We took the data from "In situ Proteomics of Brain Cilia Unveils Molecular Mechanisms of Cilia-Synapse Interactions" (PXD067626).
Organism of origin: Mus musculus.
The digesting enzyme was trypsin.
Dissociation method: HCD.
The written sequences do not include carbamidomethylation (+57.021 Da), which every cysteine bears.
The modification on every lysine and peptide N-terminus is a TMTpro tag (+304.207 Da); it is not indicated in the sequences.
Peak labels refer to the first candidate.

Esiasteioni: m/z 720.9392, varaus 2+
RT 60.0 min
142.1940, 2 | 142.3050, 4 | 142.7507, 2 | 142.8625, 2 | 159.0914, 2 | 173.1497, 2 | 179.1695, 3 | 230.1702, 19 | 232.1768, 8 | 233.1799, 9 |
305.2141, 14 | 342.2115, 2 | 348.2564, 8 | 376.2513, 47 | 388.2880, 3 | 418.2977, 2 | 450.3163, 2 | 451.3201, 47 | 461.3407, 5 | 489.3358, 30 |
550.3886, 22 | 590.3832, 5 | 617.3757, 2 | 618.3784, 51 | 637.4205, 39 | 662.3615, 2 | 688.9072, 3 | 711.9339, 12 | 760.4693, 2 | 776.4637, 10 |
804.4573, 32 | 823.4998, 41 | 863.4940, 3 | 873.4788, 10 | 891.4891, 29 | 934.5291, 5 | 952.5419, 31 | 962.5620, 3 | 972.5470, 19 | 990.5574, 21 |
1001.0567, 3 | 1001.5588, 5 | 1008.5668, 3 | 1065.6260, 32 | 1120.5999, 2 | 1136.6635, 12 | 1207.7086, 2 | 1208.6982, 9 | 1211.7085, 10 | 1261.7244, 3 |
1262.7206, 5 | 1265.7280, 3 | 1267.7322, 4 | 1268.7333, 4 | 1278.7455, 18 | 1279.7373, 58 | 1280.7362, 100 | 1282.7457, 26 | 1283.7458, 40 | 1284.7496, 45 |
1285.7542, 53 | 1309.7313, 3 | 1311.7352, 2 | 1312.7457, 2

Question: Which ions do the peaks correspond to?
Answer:
159.0914 → Imm-W
305.2141 → whole tag
348.2564 → a1
376.2513 → b1
451.3201 → y1
461.3407 → a2
489.3358 → b2
550.3886 → y2
590.3832 → a3
618.3784 → b3
637.4205 → y3
711.9339 → prec-18^2+
776.4637 → a4
804.4573 → b4
823.4998 → y4
863.4940 → a5
873.4788 → b5-18
891.4891 → b5
934.5291 → y5-18
952.5419 → y5
962.5620 → a6
972.5470 → b6-18
990.5574 → b6
1065.6260 → y6

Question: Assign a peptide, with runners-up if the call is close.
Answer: AIEWSVK
How sure: high, 99%

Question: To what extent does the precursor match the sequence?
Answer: Taking 720.9389 as the calculated m/z, the error equals +0.3 ppm.

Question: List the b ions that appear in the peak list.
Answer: b1, b2, b3, b4, b5 and b6.